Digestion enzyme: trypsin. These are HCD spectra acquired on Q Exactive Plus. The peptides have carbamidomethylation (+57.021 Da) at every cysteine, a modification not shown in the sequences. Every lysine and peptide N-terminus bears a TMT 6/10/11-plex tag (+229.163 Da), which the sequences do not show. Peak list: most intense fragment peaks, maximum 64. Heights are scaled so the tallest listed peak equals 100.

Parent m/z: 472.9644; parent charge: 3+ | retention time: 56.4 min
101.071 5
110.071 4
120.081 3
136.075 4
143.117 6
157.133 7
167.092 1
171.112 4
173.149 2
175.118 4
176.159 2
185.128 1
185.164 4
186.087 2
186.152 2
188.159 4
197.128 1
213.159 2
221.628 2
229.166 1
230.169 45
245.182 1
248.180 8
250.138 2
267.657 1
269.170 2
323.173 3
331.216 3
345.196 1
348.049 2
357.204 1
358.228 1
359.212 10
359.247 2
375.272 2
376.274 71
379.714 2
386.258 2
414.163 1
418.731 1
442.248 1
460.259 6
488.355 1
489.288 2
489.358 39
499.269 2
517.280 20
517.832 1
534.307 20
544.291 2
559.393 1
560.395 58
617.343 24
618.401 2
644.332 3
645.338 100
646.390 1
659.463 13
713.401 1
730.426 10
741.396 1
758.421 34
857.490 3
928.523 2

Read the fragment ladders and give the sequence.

Precursor neutral mass is 1415.871 Da (m/z 472.9644, charge state 3+).

Take water plus a proton (19.018) as the start and read the y series from the C-terminus:
y1 376.274: +357.256 = K(+229.16)
y2 489.358: +113.084 = L/I
y3 560.395: +71.037 = A
y4 659.463: +99.068 = V
From the final y ion to the full peptide (MH+): 757.42 = a stretch that the mass alone does not identify

Beginning at a proton (1.007), read the b ions from the N-terminus:
b1 359.212: +358.205 = E with the terminal +229.16
b2 460.259: +101.047 = T
b3 517.280: +57.021 = G
b4 645.338: +128.058 = Q
b5 758.421: +113.083 = L/I
b6 857.490: +99.069 = V
b7 928.523: +71.033 = A
Going from the last b ion to the whole peptide (MH+ minus water): 470.35 = a gap that could be K(+229.16) + L/I

The peptide matched here is ETGQIVAIK; its mass is calculated as 1415.875 Da. The steps do not tell L from I, so the letters chosen there are not shown by the ladders.

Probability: 0.99
Ion assignments: Imm-Q (101.071) | int. VA-CO (143.117) | int. AI-CO (157.133) | int. VA (171.112) | int. AI (185.128) | int. IV-CO (185.164) | int. GQ (186.087) | int. IV (213.159) | whole tag (230.169) | y2^2+ (245.182) | a1 (331.216) | b1 (359.212) | y1-NH3 (359.247) | y1 (376.274) | b2-H2O (442.248) | b2 (460.259) | a3 (489.288) | y2 (489.358) | b3-H2O (499.269) | b3 (517.280) | y3 (560.395) | a4 (617.343) | b4 (645.338) | y4 (659.463) | a5 (730.426) | b5-NH3 (741.396) | b5 (758.421) | b6 (857.490) | b7 (928.523)